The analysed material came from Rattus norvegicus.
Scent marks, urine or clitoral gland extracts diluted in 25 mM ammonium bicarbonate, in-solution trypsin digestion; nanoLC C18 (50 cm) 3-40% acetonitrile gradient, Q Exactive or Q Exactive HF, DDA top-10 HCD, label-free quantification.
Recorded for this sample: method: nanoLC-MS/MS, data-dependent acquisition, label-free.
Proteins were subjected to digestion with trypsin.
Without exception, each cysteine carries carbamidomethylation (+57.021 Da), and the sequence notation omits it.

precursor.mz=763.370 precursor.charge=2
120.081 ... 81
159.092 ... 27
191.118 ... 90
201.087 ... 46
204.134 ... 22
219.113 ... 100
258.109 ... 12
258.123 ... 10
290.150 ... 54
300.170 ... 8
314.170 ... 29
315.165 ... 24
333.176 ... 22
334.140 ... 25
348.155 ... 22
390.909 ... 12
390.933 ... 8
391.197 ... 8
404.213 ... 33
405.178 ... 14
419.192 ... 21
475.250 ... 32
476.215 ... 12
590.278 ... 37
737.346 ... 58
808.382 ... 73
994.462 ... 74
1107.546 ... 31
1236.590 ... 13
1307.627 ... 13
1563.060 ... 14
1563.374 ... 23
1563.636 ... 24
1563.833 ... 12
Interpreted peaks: 204.134: y2; 333.176: y3; 404.213: y4; 475.250: y5; 590.278: y6; 737.346: y7; 808.382: y8; 994.462: y9; 1107.546: y10; 1236.590: y11; 1307.627: y12; 219.113: b2; 290.150: b3; 419.192: b4; 315.165: y3-H2O; 191.118: a2; 391.197: a4; 201.087: internal-AE; 258.109: internal-DAA; 258.123: internal-WA; 300.170: internal-LW; 314.170: internal-AEL; 334.140: internal-AFD; 348.155: internal-FAE; 405.178: internal-AFDA; 120.081: imm(F); 159.092: imm(W)
Top candidate: AFAELWAFDAAQ[Deamidated]GK
How sure: 99%
PTMs: deamidation on Q12 | Elemental formula: C72H100N16O21 | Calculated mass: 1524.7249 Da | Intensity explained: 90% | From protein: Protein AMBP (Ambp, Q64240) | Residues: 297-310 | Organism: Rattus norvegicus | Precursor neutral mass: 1524.725 Da | Order not shown by the fragments: A1-F2, G13-K14